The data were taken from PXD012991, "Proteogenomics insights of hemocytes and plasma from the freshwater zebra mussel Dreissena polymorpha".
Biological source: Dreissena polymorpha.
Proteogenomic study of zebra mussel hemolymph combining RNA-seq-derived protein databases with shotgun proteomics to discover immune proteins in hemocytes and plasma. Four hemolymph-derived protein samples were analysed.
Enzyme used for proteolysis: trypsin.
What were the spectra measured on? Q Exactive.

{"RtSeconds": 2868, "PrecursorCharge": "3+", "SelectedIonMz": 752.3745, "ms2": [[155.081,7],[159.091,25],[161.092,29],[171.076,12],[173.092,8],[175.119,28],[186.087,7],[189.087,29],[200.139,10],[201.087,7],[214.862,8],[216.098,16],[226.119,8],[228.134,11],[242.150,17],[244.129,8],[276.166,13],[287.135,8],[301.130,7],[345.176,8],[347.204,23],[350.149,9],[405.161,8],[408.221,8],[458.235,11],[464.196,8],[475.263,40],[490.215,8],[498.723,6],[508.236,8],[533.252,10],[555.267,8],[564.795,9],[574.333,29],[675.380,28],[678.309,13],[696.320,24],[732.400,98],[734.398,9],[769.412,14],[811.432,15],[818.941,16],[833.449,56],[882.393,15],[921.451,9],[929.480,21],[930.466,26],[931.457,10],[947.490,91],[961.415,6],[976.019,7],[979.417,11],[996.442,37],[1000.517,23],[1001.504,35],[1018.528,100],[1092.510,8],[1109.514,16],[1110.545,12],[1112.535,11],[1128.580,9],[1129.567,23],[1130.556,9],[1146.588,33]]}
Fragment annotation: 175.119 [y1], 276.166 [y2], 347.204 [y3], 475.263 [y4], 574.333 [y5], 675.380 [y6], 732.400 [y7], 833.449 [y8], 947.490 [y9], 1018.528 [y10], 1146.588 [y11], 189.087 [b2], 405.161 [b4], 533.252 [b5], 696.320 [b6], 882.393 [b7], 996.442 [b8], 498.723 [b8 2+], 555.267 [b9 2+], 458.235 [y4-NH3], 408.221 [y8-H2O 2+], 929.480 [y9-H2O], 930.466 [y9-NH3], 1000.517 [y10-H2O], 1001.504 [y10-NH3], 1128.580 [y11-H2O], 1129.567 [y11-NH3], 564.795 [y11-H2O 2+], 171.076 [b2-H2O], 678.309 [b6-H2O], 979.417 [b8-NH3], 490.215 [b8-NH3 2+], 161.092 [a2], 155.081 [internal AT-H2O], 173.092 [internal AT], 186.087 [internal AN], 200.139 [internal NL-CO], 216.098 [internal NT], 228.134 [internal NL], 242.150 [internal LQ], 244.129 [internal DK], 287.135 [internal ANT], 301.130 [internal WN], 345.176 [internal TDK], 350.149 [internal YW], 464.196 [internal YWN], 508.236 [internal TDKY], 159.091 [immonium W]
Call: TSTDKYWNLQANTGTVQATR
Confidence: confident, 99%
Mods: none | Molecular formula: C96H151N29O34 | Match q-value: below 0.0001 | Protein: Fascin (DPMN_023724, A0A9D4LMM8) | Protein positions: 309-328 | Taxon: Dreissena polymorpha | Observed mass: 2254.102 Da | Stretches of unproven order: T1-S2, T3-D4